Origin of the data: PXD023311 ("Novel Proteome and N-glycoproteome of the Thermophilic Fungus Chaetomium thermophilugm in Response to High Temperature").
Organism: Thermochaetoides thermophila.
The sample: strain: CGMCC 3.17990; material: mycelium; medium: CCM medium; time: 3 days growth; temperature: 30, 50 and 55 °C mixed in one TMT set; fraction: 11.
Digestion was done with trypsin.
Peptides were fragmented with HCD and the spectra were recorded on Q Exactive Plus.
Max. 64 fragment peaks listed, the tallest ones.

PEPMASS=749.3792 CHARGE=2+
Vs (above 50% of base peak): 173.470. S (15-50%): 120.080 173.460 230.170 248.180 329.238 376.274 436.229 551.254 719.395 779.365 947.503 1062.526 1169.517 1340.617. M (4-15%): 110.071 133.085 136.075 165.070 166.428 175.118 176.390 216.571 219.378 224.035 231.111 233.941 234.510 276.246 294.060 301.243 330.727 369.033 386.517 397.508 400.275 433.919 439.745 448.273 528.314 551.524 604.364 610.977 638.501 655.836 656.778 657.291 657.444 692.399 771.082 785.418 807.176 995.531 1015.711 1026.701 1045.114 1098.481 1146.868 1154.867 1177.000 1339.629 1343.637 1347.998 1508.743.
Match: (tmt)-VAFGDIDDFNR
Probability: 99%
Elemental formula: C64[13C]4H101N16[15N]O21
Bonds covered: 7 of 10
From protein: Glucanase (CTHT_0031000, G0S477)
Protein positions: 358-368
Species: Chaetomium thermophilum
Neutral mass: 1496.744 Da
Order not shown by the fragments: F3-G4, I6-D7, F9-N10
Peak assignments:
mz,ion
120.08,imm F
175.12,y(1)
230.17,tag ion
301.24,a(1)
329.24,b(1)
400.28,b(2)
436.23,y(3)
551.25,y(4)
604.36,b(4)
719.40,b(5)
779.37,y(6)
947.50,b(7)
1062.53,b(8)
1098.48,y(9)
1169.52,y(10)